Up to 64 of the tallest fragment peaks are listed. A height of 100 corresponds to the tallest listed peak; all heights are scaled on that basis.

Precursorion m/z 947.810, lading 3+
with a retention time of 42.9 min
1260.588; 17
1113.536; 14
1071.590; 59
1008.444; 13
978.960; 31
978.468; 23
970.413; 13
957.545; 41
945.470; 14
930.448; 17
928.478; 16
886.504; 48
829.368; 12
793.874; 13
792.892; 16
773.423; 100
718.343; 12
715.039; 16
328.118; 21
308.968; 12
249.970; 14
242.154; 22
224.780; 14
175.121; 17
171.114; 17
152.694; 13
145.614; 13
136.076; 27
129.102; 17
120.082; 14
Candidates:
1) GLAAMGLDKAEDSPDDALNAIGEAVIER (prob. 90%)
Mods: none
Calculated mass: 2840.3862 Da
Intensity explained: 55%
Bond coverage: 9 of 27
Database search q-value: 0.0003
Observed mass: 2840.408 Da
Residues the ladder does not order: G1-L2, A4-D16, G22-E27
Marked peaks: y7 = 773.423 | y10 = 1071.590 | y8 = 886.504 | y9 = 957.545 | b20++ = 978.468 | b3 = 242.154 | int(PDD) = 328.118 | b2 = 171.114 | y1 = 175.121 | b16++ = 793.874 | b17++ = 829.368

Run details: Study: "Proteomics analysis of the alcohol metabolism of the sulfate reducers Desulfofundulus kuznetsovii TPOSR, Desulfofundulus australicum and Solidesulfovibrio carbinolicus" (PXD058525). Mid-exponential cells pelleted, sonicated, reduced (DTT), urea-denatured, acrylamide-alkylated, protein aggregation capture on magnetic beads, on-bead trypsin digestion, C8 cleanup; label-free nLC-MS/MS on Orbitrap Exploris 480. Conditions of this sample: material: cells; genotype: wild type; treatment: electron donor: methanol; dose: 20 mM; medium: sulfate basal medium with cobalt and vitamin B12; time: mid-exponential phase. The digest was prepared with trypsin. Measured on Orbitrap Exploris 480 (HCD).